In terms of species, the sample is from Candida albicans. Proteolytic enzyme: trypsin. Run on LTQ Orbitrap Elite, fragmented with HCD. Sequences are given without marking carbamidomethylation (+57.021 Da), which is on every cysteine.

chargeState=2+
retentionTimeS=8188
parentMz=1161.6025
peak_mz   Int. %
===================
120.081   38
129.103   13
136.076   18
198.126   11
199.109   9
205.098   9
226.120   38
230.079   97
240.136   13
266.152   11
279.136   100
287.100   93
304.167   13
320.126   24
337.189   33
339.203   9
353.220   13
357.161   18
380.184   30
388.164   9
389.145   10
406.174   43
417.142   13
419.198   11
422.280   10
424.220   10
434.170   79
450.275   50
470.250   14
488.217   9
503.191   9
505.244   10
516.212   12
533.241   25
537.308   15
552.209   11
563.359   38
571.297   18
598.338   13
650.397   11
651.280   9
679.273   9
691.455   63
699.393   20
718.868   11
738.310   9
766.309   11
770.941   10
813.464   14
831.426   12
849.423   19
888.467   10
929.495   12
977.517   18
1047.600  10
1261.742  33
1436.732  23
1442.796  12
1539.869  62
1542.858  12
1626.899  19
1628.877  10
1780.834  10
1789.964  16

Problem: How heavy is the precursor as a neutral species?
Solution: By the relation M = (m/z − 1.00728) × 2, M is 2321.190 Da.

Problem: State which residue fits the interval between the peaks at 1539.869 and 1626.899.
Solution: The peaks are 87.030 apart, matching serine (S) with residue mass 87.032.

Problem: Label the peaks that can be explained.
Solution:
279.136 → y2
230.079 → b2
287.100 → b3
434.170 → b4
1539.869 → y14
450.275 → int(PPAAI)
406.174 → a4
120.081 → Imm-F
226.120 → int(PQ)
563.359 → int(PPAAII)
337.189 → int(PPAA)
380.184 → y3
533.241 → b5
320.126 → int(DGF)
1626.899 → y15
849.423 → y7
977.517 → y8
136.076 → Imm-Y
357.161 → int(PQM)
571.297 → int(PQMIT)
1789.964 → y16
304.167 → int(GFV)
353.220 → int(PAAI)
417.142 → b4-NH3
240.136 → int(PAA)
516.212 → b5-NH3
266.152 → int(PPA)
766.309 → b7-NH3
198.126 → int(PQ-CO)
419.198 → int(DGFV)
505.244 → a5
199.109 → int(TP)
205.098 → int(GF)
679.273 → b6-NH3

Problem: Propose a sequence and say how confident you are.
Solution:
* NDGFVYSPPAAIIKPQMITPY: 0.99

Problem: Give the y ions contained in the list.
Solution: y2, y3, y7, y8, y14, y15 and y16.

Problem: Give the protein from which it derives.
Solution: Mitochondrial 54S ribosomal protein YmL20 (CAALFM_C503410CA, Q59QT4), residues 38 to 58.

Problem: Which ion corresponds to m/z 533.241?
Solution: The ion b5 accounts for m/z 533.241: the first 5 residues (NDGFV), charge 1+.

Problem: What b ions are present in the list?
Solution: b2, b3, b4 and b5.